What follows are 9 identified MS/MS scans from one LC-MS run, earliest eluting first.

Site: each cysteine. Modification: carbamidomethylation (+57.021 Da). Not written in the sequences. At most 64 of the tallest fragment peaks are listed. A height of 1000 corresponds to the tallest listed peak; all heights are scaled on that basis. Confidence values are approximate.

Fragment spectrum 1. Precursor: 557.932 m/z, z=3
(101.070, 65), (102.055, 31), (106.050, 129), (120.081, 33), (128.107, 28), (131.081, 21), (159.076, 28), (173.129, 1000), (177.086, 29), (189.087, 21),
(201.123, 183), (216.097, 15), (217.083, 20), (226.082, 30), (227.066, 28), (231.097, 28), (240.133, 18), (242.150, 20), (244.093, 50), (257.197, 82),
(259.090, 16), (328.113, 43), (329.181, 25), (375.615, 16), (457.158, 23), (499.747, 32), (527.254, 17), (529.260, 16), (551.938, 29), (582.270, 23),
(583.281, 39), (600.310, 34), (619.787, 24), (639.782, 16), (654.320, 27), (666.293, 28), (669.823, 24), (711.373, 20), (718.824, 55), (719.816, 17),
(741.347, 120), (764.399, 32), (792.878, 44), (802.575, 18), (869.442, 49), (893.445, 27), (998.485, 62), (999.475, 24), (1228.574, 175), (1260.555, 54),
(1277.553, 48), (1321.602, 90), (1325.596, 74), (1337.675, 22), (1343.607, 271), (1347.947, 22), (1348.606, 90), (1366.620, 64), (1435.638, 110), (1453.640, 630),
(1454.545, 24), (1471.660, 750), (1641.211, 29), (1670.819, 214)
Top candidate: SLQDTEEKSRSFSAS, probability 99%
Mods: none
Matched intensity: 72%
Species: Homo sapiens
Observed mass: 1670.774 Da
Peak labels:
  101.070 immonium Q
  102.055 immonium E
  106.050 y1
  120.081 immonium F
  159.076 y2-H2O
  173.129 a2
  177.086 y2
  189.087 DT-CO internal
  201.123 b2
  216.097 QD-CO internal
  217.083 DT internal
  231.097 TE internal
  242.150 LQ internal
  244.093 QD internal
  259.090 EE internal
  329.181 b3
  499.747 y9²⁺
  654.320 y6
  741.347 y7
  792.878 y14²⁺
  869.442 y8
  998.485 y9
  1228.574 y11
  1325.596 y12-H2O
  1343.607 y12
  1453.640 y13-H2O
  1471.660 y13

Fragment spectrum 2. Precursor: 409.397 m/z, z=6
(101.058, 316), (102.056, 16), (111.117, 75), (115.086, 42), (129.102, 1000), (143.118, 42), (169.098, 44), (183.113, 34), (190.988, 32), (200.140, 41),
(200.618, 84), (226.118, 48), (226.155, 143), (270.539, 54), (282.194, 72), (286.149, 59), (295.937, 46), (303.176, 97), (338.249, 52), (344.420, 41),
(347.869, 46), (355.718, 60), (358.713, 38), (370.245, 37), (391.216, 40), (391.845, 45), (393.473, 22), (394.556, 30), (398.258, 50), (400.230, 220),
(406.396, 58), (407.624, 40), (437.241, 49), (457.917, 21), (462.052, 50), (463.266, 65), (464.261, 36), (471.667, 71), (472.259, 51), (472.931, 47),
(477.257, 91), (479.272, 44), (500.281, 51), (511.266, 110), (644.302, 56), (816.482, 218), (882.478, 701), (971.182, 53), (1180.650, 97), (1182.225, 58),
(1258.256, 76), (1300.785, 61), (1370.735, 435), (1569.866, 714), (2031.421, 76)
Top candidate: PKRKAEGDAKGDKAKVKDEPQR, probability 90%
Mods: none
Matched intensity: 49%
Species: Homo sapiens
Observed mass: 2450.338 Da
Peak labels:
  102.056 immonium E
  200.140 KA internal
  200.618 y3²⁺
  226.118 PQ internal
  226.155 b2
  282.194 b5-H2O²⁺
  286.149 y2-NH3
  303.176 y2
  355.718 b6²⁺
  400.230 y3
  406.396 precursor-H2O⁶⁺
  477.257 b9²⁺
  500.281 y8²⁺
  511.266 y4-H2O
  644.302 y5
  882.478 b8
  1370.735 y12
  1569.866 y14

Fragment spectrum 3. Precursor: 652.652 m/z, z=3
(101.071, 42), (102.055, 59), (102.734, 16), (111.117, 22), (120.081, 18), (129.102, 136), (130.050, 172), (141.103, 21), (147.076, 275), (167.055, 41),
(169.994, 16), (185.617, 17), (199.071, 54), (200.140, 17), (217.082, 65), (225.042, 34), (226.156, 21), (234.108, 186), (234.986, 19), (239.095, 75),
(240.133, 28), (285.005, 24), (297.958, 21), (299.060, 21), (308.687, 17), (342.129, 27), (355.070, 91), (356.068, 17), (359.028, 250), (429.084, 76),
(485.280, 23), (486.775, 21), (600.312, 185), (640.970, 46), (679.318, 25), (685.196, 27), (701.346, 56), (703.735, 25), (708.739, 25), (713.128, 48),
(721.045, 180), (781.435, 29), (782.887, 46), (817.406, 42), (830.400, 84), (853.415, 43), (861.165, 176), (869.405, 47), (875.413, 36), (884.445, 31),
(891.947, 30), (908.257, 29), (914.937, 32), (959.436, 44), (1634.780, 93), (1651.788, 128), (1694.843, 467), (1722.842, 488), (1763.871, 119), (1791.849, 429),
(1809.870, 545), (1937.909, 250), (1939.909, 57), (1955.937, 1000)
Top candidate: RSLQDTEEKSRSFSASQ, probability 99%
Mods: none
Matched intensity: 67%
Species: Homo sapiens
Observed mass: 1954.934 Da
Peak labels:
  101.071 immonium Q
  102.055 immonium E
  120.081 immonium F
  130.050 y1-NH3
  147.076 y1
  217.082 y2-NH3
  234.108 y2
  485.280 b4
  600.312 b5
  701.346 b6
  782.887 b13²⁺
  817.406 b14-H2O²⁺
  830.400 b7
  853.415 b15-NH3²⁺
  869.405 y8
  959.436 b8
  1634.780 b14-NH3
  1651.788 b14
  1694.843 a15
  1722.842 b15
  1791.849 b16-H2O
  1809.870 b16
  1955.937 precursor

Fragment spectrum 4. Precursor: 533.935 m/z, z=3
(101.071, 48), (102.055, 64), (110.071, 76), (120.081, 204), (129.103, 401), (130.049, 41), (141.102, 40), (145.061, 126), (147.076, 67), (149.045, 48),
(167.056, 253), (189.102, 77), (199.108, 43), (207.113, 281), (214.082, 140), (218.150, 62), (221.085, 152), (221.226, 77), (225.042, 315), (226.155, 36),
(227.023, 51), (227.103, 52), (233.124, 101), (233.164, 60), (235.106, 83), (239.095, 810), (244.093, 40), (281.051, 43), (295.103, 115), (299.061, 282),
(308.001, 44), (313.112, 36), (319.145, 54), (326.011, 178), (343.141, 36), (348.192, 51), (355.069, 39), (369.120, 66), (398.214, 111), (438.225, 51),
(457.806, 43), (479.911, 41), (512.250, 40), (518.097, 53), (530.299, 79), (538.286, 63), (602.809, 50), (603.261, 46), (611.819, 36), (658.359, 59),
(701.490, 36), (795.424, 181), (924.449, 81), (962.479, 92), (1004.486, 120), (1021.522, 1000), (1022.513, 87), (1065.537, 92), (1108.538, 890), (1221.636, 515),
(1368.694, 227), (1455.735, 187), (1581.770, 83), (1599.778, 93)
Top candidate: GSSFLSPEHQRVQQ, probability 99%
Mods: none
Matched intensity: 54%
Species: Homo sapiens
Observed mass: 1598.783 Da
Peak labels:
  101.071 immonium Q
  102.055 immonium E
  110.071 immonium H
  120.081 immonium F
  130.049 y1-NH3
  145.061 b2
  147.076 y1
  199.108 PE-CO internal
  207.113 SF-CO internal
  214.082 b3-H2O
  227.103 PE internal
  235.106 SF internal
  348.192 SFL internal
  398.214 y6²⁺
  530.299 y4
  602.809 y10-NH3²⁺
  658.359 y5
  795.424 y6
  924.449 y7
  1004.486 y8-NH3
  1021.522 y8
  1108.538 y9
  1221.636 y10
  1368.694 y11
  1455.735 y12
  1599.778 precursor

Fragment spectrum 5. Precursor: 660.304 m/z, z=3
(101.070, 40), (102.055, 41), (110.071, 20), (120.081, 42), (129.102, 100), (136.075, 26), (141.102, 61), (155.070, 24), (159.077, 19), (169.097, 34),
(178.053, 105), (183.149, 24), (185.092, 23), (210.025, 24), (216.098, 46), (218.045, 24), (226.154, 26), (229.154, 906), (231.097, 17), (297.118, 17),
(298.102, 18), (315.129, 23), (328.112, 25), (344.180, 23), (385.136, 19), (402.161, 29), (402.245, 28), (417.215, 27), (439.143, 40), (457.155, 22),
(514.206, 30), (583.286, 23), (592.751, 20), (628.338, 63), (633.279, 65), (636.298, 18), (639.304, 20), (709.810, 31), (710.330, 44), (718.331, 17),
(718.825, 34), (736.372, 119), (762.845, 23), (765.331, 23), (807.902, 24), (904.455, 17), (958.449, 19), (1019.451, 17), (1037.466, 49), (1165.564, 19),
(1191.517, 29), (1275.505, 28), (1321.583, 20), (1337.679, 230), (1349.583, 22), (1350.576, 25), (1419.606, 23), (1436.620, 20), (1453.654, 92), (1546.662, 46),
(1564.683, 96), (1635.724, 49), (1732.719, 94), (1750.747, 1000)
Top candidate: [Gln->pyro-Glu]-QDTEEKSRSFSASQADPL, probability 90%
Mods: cyclisation to pyroglutamate on the N-terminus
Matched intensity: 60%
Species: Homo sapiens
Observed mass: 1977.890 Da
Peak labels:
  101.070 immonium Q
  102.055 immonium E
  120.081 immonium F
  159.077 SA internal
  216.098 SQ internal
  229.154 y2
  231.097 TE internal
  315.129 QAD internal
  328.112 b3
  344.180 y3
  402.161 SQAD internal
  439.143 b4-H2O
  457.155 b4
  709.810 b13-H2O²⁺
  1191.517 b10
  1349.583 b12
  1350.576 b12 iso1
  1419.606 b13-NH3
  1436.620 b13
  1546.662 b14-H2O
  1564.683 b14
  1635.724 b15
  1750.747 b16

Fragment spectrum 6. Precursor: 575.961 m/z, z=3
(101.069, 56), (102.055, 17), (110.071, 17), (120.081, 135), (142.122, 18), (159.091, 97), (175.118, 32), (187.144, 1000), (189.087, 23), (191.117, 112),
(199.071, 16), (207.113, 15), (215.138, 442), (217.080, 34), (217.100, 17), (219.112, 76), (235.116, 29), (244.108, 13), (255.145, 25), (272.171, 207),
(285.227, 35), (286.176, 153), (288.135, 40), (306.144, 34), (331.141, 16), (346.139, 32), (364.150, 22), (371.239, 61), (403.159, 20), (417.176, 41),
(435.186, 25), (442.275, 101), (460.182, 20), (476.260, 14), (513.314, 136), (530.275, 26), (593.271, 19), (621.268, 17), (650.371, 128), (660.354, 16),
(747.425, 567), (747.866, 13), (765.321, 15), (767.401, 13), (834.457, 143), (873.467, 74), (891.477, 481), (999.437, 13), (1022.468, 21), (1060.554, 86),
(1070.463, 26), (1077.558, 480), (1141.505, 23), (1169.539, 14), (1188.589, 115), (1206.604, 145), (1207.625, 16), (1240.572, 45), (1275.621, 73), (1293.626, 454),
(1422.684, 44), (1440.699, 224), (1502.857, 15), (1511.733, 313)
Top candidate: TLAFSEWGSPHAAVPR, probability 99%
Mods: none
Matched intensity: 92%
Species: Homo sapiens
Observed mass: 1724.861 Da
Peak labels:
  102.055 immonium E
  110.071 immonium H
  120.081 immonium F
  159.091 immonium W
  175.118 y1
  187.144 a2
  189.087 SE-CO internal
  191.117 AF-CO internal
  199.071 SE-H2O internal
  215.138 b2
  217.080 SE internal
  219.112 AF internal
  244.108 WG internal
  255.145 y2-NH3
  272.171 y2
  286.176 b3
  288.135 AFS-H2O internal
  306.144 AFS internal
  331.141 WGS internal
  346.139 FSE-H2O internal
  364.150 FSE internal
  371.239 y3
  403.159 SEW internal
  435.186 AFSE internal
  442.275 y4
  460.182 SEWG internal
  476.260 PHAAV internal
  513.314 y5
  530.275 y10-H2O²⁺
  650.371 y6
  747.425 y7
  834.457 y8
  873.467 y9-H2O
  891.477 y9
  1077.558 y10
  1188.589 y11-H2O
  1206.604 y11
  1275.621 y12-H2O
  1293.626 y12
  1422.684 y13-H2O
  1440.699 y13
  1511.733 y14

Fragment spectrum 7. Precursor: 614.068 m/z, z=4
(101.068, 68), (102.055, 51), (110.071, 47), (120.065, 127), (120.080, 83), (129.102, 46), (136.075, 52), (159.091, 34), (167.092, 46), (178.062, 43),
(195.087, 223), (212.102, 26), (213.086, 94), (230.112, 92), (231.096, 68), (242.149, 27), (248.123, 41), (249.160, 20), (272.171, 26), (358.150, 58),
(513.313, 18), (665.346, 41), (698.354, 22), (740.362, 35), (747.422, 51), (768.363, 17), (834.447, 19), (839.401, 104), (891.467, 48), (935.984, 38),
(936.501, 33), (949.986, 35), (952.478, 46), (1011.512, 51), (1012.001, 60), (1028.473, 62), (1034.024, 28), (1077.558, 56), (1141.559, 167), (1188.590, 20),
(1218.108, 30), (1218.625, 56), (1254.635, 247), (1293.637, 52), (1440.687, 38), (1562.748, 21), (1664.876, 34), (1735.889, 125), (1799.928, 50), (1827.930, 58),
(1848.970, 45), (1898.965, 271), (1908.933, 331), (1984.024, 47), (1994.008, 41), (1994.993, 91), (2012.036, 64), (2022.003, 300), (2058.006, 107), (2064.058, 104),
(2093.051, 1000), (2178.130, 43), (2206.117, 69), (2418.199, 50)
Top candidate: GHYGVQRTELLPGDRDNLAIQT, probability 90%
Mods: none
Matched intensity: 58%
Species: Homo sapiens
Observed mass: 2452.243 Da
Peak labels:
  102.055 y1-H2O
  110.071 immonium H
  120.065 y1
  136.075 immonium Y
  167.092 a2
  195.087 b2
  230.112 y2-H2O
  231.096 y2-NH3
  242.149 IQ internal
  248.123 y2
  358.150 b3
  698.354 b19³⁺
  1011.512 b18²⁺
  1028.473 b9
  1141.559 b10
  1254.635 b11
  1908.933 b17
  1994.008 a18
  2022.003 b18
  2093.051 b19
  2178.130 a20
  2206.117 b20

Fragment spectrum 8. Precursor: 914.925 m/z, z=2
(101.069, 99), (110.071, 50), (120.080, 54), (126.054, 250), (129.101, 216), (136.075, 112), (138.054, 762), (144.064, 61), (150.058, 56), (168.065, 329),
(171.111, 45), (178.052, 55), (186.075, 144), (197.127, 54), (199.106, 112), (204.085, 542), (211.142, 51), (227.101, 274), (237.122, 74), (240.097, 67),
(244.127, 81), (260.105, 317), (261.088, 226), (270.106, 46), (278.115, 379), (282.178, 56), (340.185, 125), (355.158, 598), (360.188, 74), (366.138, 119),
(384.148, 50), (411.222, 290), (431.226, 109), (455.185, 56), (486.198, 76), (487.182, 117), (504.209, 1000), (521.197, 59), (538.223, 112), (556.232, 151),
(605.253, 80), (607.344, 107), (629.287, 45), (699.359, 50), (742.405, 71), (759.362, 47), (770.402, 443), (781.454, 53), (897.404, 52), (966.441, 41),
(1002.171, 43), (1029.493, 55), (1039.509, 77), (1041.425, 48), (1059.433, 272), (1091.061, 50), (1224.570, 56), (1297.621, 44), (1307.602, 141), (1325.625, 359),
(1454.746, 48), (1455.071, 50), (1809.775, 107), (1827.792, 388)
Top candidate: APLEPVYPGDNATPEQM, probability 99%
Mods: none
Matched intensity: 54%
Species: Homo sapiens
Observed mass: 1827.835 Da
Peak labels:
  101.069 immonium Q
  136.075 immonium Y
  150.058 y1
  260.105 y2-H2O
  261.088 y2-NH3
  270.106 PGD internal
  278.115 y2
  282.178 b3
  340.185 PLE internal
  355.158 PEQ internal
  360.188 PVY internal
  384.148 PGDN internal
  411.222 b4
  455.185 PGDNA internal
  486.198 y4-H2O
  487.182 y4-NH3
  504.209 y4
  556.232 PGDNAT internal
  605.253 y5
  607.344 b6
  629.287 PVYPGD internal
  742.405 a7
  770.402 b7
  1039.509 b10
  1041.425 y10-H2O
  1059.433 y10
  1224.570 b12
  1307.602 b13-H2O
  1325.625 b13

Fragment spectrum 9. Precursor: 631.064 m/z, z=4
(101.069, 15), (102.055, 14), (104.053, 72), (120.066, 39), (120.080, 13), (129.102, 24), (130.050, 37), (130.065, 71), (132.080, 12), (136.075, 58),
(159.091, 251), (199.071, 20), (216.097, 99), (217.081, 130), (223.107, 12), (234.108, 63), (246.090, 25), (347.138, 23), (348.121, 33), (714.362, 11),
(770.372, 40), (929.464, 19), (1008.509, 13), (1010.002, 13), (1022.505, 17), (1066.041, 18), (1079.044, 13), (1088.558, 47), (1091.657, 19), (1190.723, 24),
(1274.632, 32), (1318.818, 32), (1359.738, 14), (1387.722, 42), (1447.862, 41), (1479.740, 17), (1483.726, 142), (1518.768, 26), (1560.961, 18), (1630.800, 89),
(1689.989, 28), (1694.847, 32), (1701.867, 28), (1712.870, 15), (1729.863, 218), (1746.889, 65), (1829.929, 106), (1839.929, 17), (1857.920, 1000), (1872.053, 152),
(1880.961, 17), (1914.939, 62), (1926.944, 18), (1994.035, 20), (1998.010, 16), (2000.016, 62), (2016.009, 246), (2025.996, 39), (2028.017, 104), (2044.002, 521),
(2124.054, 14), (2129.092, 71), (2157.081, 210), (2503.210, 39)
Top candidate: YSKYLDSRRAQDFVQWLMNT, probability 90%
Mods: none
Matched intensity: 75%
Observed mass: 2520.227 Da
Peak labels:
  102.055 y1-H2O
  104.053 immonium M
  120.066 y1
  120.080 immonium F
  136.075 immonium Y
  159.091 immonium W
  216.097 y2-H2O
  217.081 y2-NH3
  223.107 a2
  234.108 y2
  246.090 MN internal
  347.138 y3-H2O
  348.121 y3-NH3
  770.372 b6
  929.464 b15²⁺
  1022.505 b16²⁺
  1079.044 b17²⁺
  1483.726 b12
  1630.800 b13
  1701.867 a14
  1729.863 b14
  1829.929 a15
  1857.920 b15
  2016.009 a16
  2025.996 b16-H2O
  2044.002 b16
  2129.092 a17
  2157.081 b17

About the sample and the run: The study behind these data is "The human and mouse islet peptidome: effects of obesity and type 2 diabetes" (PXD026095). Organisms in this study: Homo sapiens and Mus musculus. These peptides were analyzed without prior protease digestion. Acquisition was done on Q Exactive.